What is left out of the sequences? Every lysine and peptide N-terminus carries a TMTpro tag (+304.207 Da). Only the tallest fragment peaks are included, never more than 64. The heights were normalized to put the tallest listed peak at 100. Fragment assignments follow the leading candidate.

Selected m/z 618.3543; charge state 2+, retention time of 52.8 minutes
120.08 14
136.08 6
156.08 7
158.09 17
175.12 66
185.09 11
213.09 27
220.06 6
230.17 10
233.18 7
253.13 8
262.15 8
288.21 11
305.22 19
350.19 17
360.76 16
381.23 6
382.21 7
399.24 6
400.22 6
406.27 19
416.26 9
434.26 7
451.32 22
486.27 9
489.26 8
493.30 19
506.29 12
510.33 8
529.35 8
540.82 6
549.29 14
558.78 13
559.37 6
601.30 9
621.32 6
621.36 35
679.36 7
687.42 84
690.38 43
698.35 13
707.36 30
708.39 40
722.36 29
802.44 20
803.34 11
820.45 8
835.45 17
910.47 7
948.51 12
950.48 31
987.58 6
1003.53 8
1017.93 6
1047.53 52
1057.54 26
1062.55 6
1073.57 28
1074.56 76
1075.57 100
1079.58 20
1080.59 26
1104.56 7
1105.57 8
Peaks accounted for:
| m/z | ion |
|---|---|
| 175.12 | y1 |
| 288.21 | y2 |
| 416.26 | y3 |
| 529.35 | y4 |
| 687.42 | y6 |
| 802.44 | y7 |
| 434.26 | b1 |
| 549.29 | b2 |
| 707.36 | b4 |
| 820.45 | b5 |
| 948.51 | b6 |
| 158.09 | y1-17 |
| 399.24 | y3-17 |
| 406.27 | a1 |
| 679.36 | a4 |
| 400.22 | GTLQ internal |
| 305.22 | intact tag |
Possible sequences: {"EDGTLQLR": 0.99}
Modifications: only the fixed ones | Monoisotopic mass: 1234.6842 Da | Matched intensity: 28% | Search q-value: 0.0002 | Protein match: Contactin-associated protein 1 (Cntnap1, O54991) | Position in protein: 1115-1122 | Species: Mus musculus | Observed mass: 1234.694 Da | Order taken from the database: G3-T4

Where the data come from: Organism: Mus musculus. Protein cleavage by trypsin. Spectra were recorded on Orbitrap Exploris 480 using HCD fragmentation.